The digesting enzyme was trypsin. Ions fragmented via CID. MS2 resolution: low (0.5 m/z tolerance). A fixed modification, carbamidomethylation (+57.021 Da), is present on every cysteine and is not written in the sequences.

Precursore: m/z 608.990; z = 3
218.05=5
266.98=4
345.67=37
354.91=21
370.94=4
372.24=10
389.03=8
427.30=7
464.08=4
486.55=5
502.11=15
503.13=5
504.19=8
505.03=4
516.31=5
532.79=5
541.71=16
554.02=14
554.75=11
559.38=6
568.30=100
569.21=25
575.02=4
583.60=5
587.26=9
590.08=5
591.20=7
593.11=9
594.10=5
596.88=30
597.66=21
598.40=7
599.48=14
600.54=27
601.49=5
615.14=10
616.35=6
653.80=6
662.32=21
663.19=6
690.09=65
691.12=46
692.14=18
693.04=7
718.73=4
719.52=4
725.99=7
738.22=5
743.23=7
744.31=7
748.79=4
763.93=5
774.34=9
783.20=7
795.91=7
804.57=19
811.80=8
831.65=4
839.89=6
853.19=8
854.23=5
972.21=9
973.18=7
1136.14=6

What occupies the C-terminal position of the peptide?
K, lysine.

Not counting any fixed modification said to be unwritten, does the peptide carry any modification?
No modifications to list.

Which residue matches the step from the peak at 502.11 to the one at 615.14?
Taking the difference yields 113.03, in agreement with leucine or isoleucine (L/I), residue mass 113.08.

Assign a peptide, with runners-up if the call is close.
FLQILQDNYPEFVAK, 99%

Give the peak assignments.
ion	m/z
y2	218.05
y6²⁺	345.67
b6²⁺	372.24
b3	389.03
y4	464.08
b8²⁺	486.55
b4	502.11
b4+i	503.13
y9²⁺	541.71
b9²⁺	568.30
a5	587.26
y5	593.11
b5	615.14
y11²⁺	662.32
y6	690.09
y12²⁺	718.73
b6	743.23
y13-NH3²⁺ or y13-H2O²⁺	774.34
b13²⁺	804.57
y7	853.19
y7+i	854.23
b8	972.21
b8+i	973.18

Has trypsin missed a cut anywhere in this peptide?
Missed cleavages: none.

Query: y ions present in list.
y2, y4, y5, y6, y7, y9, y11 and y12.

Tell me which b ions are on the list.
b3, b4, b5, b6, b8, b9 and b13.

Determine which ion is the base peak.
At m/z 568.30 the ion is b9²⁺, which denotes the first 9 residues (FLQILQDNY), charge 2+.